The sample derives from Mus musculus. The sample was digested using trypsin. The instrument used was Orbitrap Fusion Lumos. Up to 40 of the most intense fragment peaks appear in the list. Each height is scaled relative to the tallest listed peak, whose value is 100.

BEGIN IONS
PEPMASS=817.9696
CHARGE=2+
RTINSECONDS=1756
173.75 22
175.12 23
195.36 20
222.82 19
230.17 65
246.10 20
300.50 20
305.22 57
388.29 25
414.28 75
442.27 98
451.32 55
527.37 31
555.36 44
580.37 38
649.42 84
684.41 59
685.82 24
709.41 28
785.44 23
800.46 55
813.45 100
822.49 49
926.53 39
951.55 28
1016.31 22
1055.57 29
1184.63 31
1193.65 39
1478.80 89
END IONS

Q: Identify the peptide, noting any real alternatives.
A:
  (+304.21)-HLEELEEK(+304.21) | secure

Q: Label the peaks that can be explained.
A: 305.22: tag ion, 414.28: a1, 442.27: b1, 451.32: y1, 527.37: a2, 555.36: b2, 580.37: y2, 684.41: b3, 709.41: y3, 813.45: b4, 822.49: y4, 926.53: b5, 951.55: y5, 1055.57: b6, 1184.63: b7, 1193.65: y7

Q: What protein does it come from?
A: Ras GTPase-activating protein-binding protein 2 (G3bp2, P97379), residues 217 to 224.

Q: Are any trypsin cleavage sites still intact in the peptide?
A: Missed sites: 0.

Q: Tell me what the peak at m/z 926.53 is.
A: m/z 926.53 corresponds to b5, i.e. the first 5 residues (HLEEL), charge 1+.